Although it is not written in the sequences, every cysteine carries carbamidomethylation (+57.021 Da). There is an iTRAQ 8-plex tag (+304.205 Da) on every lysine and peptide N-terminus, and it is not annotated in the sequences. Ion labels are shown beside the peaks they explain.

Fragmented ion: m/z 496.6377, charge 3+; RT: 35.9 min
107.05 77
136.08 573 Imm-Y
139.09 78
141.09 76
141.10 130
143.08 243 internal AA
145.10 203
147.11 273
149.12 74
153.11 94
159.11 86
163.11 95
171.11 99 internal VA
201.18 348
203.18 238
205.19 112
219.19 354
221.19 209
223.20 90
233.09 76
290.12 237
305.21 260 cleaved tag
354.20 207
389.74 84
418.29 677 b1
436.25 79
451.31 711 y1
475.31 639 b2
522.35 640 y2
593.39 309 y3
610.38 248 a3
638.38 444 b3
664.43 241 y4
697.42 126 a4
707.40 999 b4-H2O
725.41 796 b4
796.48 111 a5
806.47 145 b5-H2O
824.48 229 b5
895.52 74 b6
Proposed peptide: LGYSVAAAK [firm]
Elemental formula: C54[13C]14H114N16[15N]2O18 | Theoretical neutral mass: 1486.8969 Da | Precursor mass error: -3.8 ppm | Share of listed intensity explained: 70% | Bond coverage: 8 of 8

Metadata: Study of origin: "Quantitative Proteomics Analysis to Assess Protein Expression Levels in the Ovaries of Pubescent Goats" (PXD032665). The sample is from Capra hircus. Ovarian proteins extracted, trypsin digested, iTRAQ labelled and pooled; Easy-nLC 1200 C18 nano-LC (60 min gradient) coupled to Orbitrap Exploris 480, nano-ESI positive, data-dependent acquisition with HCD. Sample conditions: strain: Anhui white goat; material: ovary; itraq mix: prepubertal and pubertal ovaries. The protease here was trypsin.